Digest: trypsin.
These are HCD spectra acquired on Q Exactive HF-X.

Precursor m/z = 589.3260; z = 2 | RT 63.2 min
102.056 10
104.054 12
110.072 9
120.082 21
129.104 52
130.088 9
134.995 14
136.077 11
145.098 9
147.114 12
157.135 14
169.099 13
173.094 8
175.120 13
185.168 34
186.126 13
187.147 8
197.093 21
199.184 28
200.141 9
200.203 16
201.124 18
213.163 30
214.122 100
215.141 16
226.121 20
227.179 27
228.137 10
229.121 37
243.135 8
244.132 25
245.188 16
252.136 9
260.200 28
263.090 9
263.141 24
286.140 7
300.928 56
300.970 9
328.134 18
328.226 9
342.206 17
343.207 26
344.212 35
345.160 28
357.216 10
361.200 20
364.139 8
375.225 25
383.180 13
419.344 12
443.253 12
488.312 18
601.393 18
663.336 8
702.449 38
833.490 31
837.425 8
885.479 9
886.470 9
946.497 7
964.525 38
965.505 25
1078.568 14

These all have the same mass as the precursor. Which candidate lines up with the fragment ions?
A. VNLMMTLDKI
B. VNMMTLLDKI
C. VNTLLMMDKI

B = VNMMTLLDKI.

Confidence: 0.99
Marked peaks: 104.054 is immonium M; 186.126 is a2+; 197.093 is b2-NH3+; 214.122 is b2+; 260.200 is y2+; 328.134 is b3-NH3+; 328.226 is internal TLL; 342.206 is internal LLD; 343.207 is y6-NH3++; 345.160 is b3+; 357.216 is y3-H2O+; 364.139 is internal MMT; 375.225 is y3+; 443.253 is internal TLLD; 488.312 is y4+; 601.393 is y5+; 702.449 is y6+; 833.490 is y7+; 946.497 is y8-H2O+; 964.525 is y8+; 1078.568 is y9+